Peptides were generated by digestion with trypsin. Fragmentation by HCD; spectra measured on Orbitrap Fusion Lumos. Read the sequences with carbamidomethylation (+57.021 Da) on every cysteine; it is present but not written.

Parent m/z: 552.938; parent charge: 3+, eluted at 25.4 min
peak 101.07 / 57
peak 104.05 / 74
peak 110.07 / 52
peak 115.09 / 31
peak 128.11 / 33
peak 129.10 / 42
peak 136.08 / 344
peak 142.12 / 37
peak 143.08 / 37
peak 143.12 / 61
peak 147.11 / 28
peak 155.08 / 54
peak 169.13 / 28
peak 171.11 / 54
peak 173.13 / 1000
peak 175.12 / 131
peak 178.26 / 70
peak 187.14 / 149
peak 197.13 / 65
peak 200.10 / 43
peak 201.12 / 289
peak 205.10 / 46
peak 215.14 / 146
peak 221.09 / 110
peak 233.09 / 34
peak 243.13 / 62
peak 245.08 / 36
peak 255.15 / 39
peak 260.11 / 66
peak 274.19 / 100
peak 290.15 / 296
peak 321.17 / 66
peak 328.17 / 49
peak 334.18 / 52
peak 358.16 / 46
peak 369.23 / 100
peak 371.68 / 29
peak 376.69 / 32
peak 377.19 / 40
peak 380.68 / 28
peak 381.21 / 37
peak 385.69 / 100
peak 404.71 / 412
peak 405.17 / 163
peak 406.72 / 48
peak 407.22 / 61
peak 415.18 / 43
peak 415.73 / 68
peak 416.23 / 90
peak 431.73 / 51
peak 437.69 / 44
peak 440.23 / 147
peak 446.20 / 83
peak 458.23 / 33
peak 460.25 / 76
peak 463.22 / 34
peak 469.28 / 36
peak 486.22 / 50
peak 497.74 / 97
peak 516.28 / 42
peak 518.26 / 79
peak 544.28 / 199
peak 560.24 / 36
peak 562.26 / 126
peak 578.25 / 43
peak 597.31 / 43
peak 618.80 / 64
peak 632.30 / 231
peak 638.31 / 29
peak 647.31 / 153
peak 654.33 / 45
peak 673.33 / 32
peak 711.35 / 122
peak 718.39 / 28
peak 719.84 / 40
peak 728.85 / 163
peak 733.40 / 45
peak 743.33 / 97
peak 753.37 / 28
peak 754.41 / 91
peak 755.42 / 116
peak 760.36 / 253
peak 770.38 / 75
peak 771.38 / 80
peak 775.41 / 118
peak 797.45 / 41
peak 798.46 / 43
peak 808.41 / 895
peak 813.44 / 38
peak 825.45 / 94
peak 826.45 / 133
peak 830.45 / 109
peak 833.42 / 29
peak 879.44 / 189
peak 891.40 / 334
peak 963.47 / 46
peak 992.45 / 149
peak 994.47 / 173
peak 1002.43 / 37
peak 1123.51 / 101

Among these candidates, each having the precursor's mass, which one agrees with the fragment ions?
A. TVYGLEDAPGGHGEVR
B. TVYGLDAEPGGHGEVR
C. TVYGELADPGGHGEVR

The answer is A, TVYGLEDAPGGHGEVR.

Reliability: near certain
Marked peaks: 110.07 immonium H, 136.08 immonium Y, 143.12 internal-GL-28, 155.08 internal-PG, 171.11 internal-GL, 173.13 a2, 175.12 y1, 201.12 b2, 215.14 internal-LE-28, 221.09 internal-YG, 243.13 internal-LE, 245.08 internal-ED, 274.19 y2, 334.18 internal-YGL, 358.16 internal-LED, 404.71 y8^2, 415.18 internal-GLED, 440.23 y9^2, 460.25 y4, 463.22 internal-YGLE, 497.74 y10^2, 516.28 b5-18, 562.26 y11^2, 597.31 y5, 618.80 y12^2, 638.31 y13-18^2, 647.31 y13^2, 654.33 y6, 711.35 y7, 719.84 y14-18^2, 728.85 y14^2, 760.36 b7-18, 808.41 y8, 879.44 y9, 994.47 y10, 1123.51 y11